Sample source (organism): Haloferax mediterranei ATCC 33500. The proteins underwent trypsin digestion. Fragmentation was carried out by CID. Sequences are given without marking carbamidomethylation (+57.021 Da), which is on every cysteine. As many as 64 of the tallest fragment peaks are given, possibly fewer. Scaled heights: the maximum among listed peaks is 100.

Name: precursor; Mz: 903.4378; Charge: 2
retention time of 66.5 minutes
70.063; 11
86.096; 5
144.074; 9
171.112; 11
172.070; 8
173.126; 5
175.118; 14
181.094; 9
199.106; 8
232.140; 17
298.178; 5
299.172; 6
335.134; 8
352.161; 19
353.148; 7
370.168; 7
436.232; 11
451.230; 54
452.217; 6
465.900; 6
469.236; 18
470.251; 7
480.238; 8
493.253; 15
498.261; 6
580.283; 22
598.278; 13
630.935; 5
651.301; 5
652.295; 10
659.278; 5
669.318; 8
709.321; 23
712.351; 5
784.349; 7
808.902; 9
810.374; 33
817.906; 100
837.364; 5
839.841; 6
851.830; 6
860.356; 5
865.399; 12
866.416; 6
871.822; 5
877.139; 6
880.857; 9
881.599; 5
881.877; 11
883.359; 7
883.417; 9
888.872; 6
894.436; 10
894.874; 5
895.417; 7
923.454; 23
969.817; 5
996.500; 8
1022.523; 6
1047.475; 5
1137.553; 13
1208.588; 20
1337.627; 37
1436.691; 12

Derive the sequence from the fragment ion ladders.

Precursor: m/z 903.4378; charge: 2+; neutral mass: 1804.861 Da.

Stepping through the y ions from the C-terminus, beginning from water plus a proton (19.018):
y1 175.118: +156.100 = R
y2 232.140: +57.022 = G
y4 436.232: +204.092 = tentatively F + G, order unknown
y5 493.253: +57.021 = G
y6 580.283: +87.030 = S
y7 709.321: +129.038 = E
y8 810.374: +101.053 = T
y9 923.454: +113.080 = L/I
y10 1022.523: +99.069 = V
y11 1137.553: +115.030 = D
y12 1208.588: +71.035 = A
y13 1337.627: +129.039 = E
y14 1436.691: +99.064 = V
Remainder from the last y ion to MH+: 369.18 = an open gap

b fragments, read from the N-terminus, starting with one proton (1.007):
b2 172.070: +171.063 = tentatively G + N, order unknown
b4 370.168: +198.098 = tentatively P + T, order unknown
b5 469.236: +99.068 = V
b6 598.278: +129.042 = E
b7 669.318: +71.040 = A
b8 784.349: +115.031 = D
b9 883.417: +99.068 = V
b10 996.500: +113.083 = L/I

Sequence with mass gaps: [171.063 Da][198.098 Da]VEADVLTESG[204.092 Da]GR. Any L could be I.

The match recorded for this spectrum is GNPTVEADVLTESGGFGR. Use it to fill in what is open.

171.063 = GN (calculated 171.064)
198.098 = PT (calculated 198.100)
204.092 = GF (calculated 204.090)
The peptide's calculated mass is 1804.859 Da.

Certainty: confident
Marked peaks: 817.906 is y_16^2, 451.230 is b_5-18, 1337.627 is y_13, 810.374 is y_8, 709.321 is y_7, 923.454 is y_9, 580.283 is y_6, 1208.588 is y_12, 352.161 is b_4-18, 469.236 is b_5, 232.140 is y_2, 493.253 is y_5, 175.118 is y_1, 598.278 is b_6, 1137.553 is y_11, 1436.691 is y_14, 865.399 is b_9-18, 436.232 is y_4, 171.112 is int. PT-28, 70.063 is imm(P), 652.295 is b_7-17, 894.436 is prec-18^2, 883.417 is b_9, 808.902 is y_16-18^2, 172.070 is b_2, 996.500 is b_10, 669.318 is b_7, 199.106 is int. PT, 353.148 is b_4-17, 370.168 is b_4, 784.349 is b_8, 866.416 is y_17-17^2, 1022.523 is y_10, 452.217 is b_5-17, 651.301 is b_7-18, 298.178 is int. PTV, 86.096 is imm(L/I)